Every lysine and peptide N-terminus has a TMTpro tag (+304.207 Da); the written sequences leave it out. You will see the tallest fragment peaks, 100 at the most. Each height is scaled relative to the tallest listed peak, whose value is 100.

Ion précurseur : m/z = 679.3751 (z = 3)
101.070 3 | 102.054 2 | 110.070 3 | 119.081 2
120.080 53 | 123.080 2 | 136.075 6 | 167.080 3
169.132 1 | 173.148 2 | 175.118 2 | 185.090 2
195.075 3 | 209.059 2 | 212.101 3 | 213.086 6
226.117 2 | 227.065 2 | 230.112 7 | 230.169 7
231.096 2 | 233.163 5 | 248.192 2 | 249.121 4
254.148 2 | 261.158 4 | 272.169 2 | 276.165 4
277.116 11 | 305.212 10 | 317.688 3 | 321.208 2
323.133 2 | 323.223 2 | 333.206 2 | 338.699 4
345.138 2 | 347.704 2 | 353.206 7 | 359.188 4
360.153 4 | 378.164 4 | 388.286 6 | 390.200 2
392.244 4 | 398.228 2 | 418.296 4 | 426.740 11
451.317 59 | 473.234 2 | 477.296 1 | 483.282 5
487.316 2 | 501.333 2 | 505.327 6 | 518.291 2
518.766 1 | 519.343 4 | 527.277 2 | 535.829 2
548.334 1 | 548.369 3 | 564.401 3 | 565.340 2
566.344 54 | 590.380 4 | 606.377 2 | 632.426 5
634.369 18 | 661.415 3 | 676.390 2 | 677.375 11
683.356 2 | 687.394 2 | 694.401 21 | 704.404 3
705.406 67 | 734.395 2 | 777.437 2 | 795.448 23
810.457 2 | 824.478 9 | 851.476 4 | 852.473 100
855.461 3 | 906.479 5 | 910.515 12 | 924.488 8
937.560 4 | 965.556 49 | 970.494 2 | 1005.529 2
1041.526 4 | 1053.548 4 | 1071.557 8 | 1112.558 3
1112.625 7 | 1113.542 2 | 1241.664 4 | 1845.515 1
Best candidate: SLEAFIFETQDK
Conf.: high, 99%
Also possible: nothing close
Molecular formula: C81[13C]14H148N16[15N]4O28
Theoretical neutral mass: 2035.1123 Da
Precursor mass error: -4.3 ppm
Intensity explained: 78%
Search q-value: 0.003
Observed mass: 2035.103 Da
Specificity: one end was not made by the enzyme
Stretches of unproven order: none
Annotation: y1 451.317, y2 566.344, y3 694.401, y3²⁺ 347.704, y4 795.448, y4²⁺ 398.228, y5 924.488, y6 1071.557, b1 392.244, b2 505.327, b3 634.369, b4 705.406, b5 852.473, b6 965.556, b7 1112.625, b8 1241.664, y2-H2O 548.334, y3-H2O 676.390, y3-NH3 677.375, y3-H2O²⁺ 338.699, y4-H2O 777.437, y5-H2O 906.479, y6-H2O 1053.548, y6-H2O²⁺ 527.277, b2-H2O 487.316, b4-H2O 687.394, a3 606.377, a5 824.478, a6 937.560, internal-TQ-H2O 212.101, internal-ET-H2O 213.086, internal-TQ 230.112, internal-ET 231.096, internal-FI-CO 233.163, internal-FE-CO 249.121, internal-FI 261.158, internal-FE 277.116, internal-TQD 345.138, internal-FET-H2O 360.153, internal-FET 378.164, internal-IFE 390.200, imm Q 101.070, imm E 102.054, imm F 120.080, cleaved tag 305.212

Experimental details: Recorded for this sample: fraction: 7. Proteolysis was carried out with trypsin. Acquired with HCD fragmentation.